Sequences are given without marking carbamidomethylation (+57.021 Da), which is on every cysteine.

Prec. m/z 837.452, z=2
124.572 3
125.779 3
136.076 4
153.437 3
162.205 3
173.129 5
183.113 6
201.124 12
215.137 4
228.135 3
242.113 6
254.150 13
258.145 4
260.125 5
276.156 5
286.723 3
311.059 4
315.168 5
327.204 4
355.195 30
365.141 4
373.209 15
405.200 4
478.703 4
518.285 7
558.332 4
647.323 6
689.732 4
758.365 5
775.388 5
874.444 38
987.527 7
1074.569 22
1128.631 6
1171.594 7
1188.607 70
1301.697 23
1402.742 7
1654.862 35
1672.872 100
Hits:
* LSATINSIVQELEEK, 99%
Chemical formula: C72H124N18O27
Calculated mass: 1672.8883 Da
Cleavages seen: 12 of 14
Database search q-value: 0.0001
Protein: Nucleoprotein TPR (LOC113495827, A0A7E5VQQ7)
Precursor neutral mass: 1672.889 Da
Ion assignments:
1188.607  y10
874.444  y7
355.195  b4-H2O
1301.697  y11
1074.569  y9
373.209  b4
254.150  b3-H2O
201.124  b2
987.527  y8
518.285  y4
1402.742  y12
1171.594  y10-NH3
183.113  b2-H2O
647.323  y5
242.113  internal-SAT-H2O
173.129  a2
276.156  y2
260.125  internal-SAT
758.365  y6-NH3
775.388  y6
315.168  internal-INS
405.200  y3
258.145  y2-H2O
228.135  internal-IN

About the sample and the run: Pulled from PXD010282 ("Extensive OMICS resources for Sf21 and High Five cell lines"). Organisms in this study: Spodoptera frugiperda and Trichoplusia ni. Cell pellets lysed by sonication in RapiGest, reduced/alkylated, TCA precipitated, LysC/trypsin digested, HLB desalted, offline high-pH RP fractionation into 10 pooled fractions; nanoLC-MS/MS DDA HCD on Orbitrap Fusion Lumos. Sample details: strain: High Five; material: cells; extract: tryptic peptides, high pH reversed-phase prefractionated; method: MaxQuant Andromeda peak list, HCD FTMS. Protease used: trypsin. Where isotope peaks gave a fragment's charge, it was converted to its singly charged m/z.